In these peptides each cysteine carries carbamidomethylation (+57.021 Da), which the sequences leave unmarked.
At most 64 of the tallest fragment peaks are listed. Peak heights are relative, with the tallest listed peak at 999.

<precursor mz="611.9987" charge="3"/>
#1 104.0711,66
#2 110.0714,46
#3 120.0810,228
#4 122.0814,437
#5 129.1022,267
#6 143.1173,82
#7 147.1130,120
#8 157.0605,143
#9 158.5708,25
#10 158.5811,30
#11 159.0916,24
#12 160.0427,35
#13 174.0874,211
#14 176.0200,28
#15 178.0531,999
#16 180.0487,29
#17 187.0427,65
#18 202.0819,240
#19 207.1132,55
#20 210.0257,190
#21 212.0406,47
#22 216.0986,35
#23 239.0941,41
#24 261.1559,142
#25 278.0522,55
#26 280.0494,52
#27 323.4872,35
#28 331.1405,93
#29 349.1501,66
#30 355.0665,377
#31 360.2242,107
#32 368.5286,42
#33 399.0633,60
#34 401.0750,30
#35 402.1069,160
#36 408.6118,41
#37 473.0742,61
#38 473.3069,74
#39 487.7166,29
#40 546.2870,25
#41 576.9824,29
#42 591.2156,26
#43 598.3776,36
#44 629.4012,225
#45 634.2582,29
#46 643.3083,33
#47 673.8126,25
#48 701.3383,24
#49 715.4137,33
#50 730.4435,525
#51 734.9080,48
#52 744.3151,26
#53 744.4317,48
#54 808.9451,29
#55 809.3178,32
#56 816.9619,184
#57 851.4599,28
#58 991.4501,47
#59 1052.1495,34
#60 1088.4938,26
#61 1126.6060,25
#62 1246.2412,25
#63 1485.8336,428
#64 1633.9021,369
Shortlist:
1. NSFGGAKNTNITGVIVNK (prob. 0.99)
Modified residues: none
Monoisotopic mass: 1832.9745 Da
Explained intensity: 42%
Bonds covered: 9 of 17
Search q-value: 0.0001
Organism: Escherichia coli
What each peak is: y1 (147.1130) | y2 (261.1559) | y3 (360.2242) | y4 (473.3069) | y6 (629.4012) | y7 (730.4435) | y15 (1485.8336) | y16(2+) (816.9619) | b2 (202.0819) | b3 (349.1501) | b10 (991.4501) | y1-H2O (129.1022) | y15-NH3(2+) (734.9080) | y17-H2O(2+) (851.4599) | b3-H2O (331.1405) | b10-NH3(2+) (487.7166) | a2 (174.0874) | F immonium (120.0810)

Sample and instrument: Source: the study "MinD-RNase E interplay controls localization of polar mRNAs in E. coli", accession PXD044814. Sample species: Escherichia coli. The proteins had been digested by trypsin. Spectra were acquired on Q Exactive Plus. Fragment m/z values are singly charged equivalents where a charge could be assigned, and as recorded otherwise.